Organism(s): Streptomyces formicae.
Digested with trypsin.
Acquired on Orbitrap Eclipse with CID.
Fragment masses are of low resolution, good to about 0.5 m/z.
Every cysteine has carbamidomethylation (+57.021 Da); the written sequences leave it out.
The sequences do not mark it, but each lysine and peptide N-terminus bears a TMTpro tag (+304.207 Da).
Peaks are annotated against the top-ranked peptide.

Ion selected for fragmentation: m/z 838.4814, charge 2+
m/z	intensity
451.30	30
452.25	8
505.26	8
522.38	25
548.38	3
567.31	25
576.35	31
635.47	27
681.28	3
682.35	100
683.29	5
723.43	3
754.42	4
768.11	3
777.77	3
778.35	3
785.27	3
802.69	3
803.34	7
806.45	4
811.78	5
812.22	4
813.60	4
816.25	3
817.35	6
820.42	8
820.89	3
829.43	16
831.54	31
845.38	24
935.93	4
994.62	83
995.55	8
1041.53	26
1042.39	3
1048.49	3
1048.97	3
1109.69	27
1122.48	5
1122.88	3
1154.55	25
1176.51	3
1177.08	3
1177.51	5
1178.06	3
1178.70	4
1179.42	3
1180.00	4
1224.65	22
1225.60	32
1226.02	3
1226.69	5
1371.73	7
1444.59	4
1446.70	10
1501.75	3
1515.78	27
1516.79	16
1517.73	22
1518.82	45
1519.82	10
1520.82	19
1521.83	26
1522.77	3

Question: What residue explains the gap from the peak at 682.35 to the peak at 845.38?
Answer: They sit 163.03 apart, and that matches tyrosine (Y) (residue mass 163.06).

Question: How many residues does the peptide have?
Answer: It has 9 residues.

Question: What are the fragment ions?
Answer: 451.30 y1 | 522.38 y2 | 635.47 y3 | 831.54 y5 | 994.62 y6 | 1109.69 y7 | 1224.65 y8 | 452.25 b1 | 567.31 b2 | 682.35 b3 | 845.38 b4 | 1041.53 b6 | 1154.55 b7 | 1225.60 b8 | 505.26 y2-NH3 | 813.60 y5-H2O | 817.35 a4 | 829.43 parent-H2O++ | 683.29 b3 isotope | 995.55 y6 isotope | 1042.39 b6 isotope

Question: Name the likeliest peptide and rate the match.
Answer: FDDYPVLAK
Certainty: very strong
Lower-ranked matches: nothing close